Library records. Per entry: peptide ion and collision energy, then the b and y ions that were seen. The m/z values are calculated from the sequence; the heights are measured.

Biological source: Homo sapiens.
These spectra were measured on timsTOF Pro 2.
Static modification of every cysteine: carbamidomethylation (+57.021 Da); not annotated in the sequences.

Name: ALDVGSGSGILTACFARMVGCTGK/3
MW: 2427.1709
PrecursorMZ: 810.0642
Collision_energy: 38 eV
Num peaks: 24
300.155 720 b3
399.224 666 b4
465.213 475 y4
522.234 393 y5
543.277 874 b6
600.299 295 b7
621.302 519 y6
679.312 448 y12++
729.836 382 y13++
786.378 611 y14++
842.920 999 y15++
857.436 240 b10
871.431 355 y16++
904.445 191 b18++
914.947 617 y17++
943.458 371 y18++
979.481 344 y9
986.974 453 y19++
1015.484 328 y20++
1065.019 371 y21++
1122.532 797 y22++
1357.617 126 y12
1458.665 284 y13
1571.749 300 y14

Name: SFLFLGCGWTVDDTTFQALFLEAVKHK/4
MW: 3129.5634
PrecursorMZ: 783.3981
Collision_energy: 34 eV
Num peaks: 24
235.108 537 b2
284.172 296 y2
348.192 367 b3
495.260 391 b4
511.335 276 y4
608.344 999 b5
665.366 502 b6
711.415 668 y6
715.911 658 y12++
766.435 266 y13++
816.959 387 y14++
824.499 487 y7
825.396 141 b7
874.473 889 y15++
882.418 371 b8
931.986 572 y16++
971.567 467 y8
981.520 120 y17++
1032.044 673 y18++
1068.497 45 b9
1084.651 201 y9
1153.594 507 y20++
1169.545 241 b10
1262.120 261 y22++

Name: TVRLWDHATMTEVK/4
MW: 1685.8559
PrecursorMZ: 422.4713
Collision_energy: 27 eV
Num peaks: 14
390.202 709 y7++
454.741 518 b7++
470.309 697 b4
476.271 641 y4
490.259 808 b8++
540.783 574 b9++
606.303 290 b10++
607.312 752 y5
656.388 647 b5
771.415 999 b6
779.397 475 y7
908.474 407 b7
979.511 518 b8
1312.647 561 b11

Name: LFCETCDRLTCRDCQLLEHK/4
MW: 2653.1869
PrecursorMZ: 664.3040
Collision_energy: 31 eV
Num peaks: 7
413.214 819 y3
421.190 999 b3
550.233 721 b4
648.789 759 b10++
786.885 901 y12++
811.311 579 b6
864.935 623 y13++

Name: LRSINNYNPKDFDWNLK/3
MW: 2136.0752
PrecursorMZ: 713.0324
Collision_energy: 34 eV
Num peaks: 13
560.319 198 y4
581.798 999 y9++
658.341 724 b11++
675.346 420 y5
698.394 602 b6
731.875 663 b12++
789.389 968 b13++
861.458 640 b7
882.429 762 b14++
937.441 76 y7
975.501 549 b8
1065.536 404 y8
1162.589 374 y9

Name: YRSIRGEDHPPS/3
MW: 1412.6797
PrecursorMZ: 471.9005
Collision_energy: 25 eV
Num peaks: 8
203.103 159 y2
300.155 271 y3
489.244 282 b8++
520.288 239 b4
557.773 999 b9++
606.299 221 b10++
733.410 118 b6
738.305 205 y7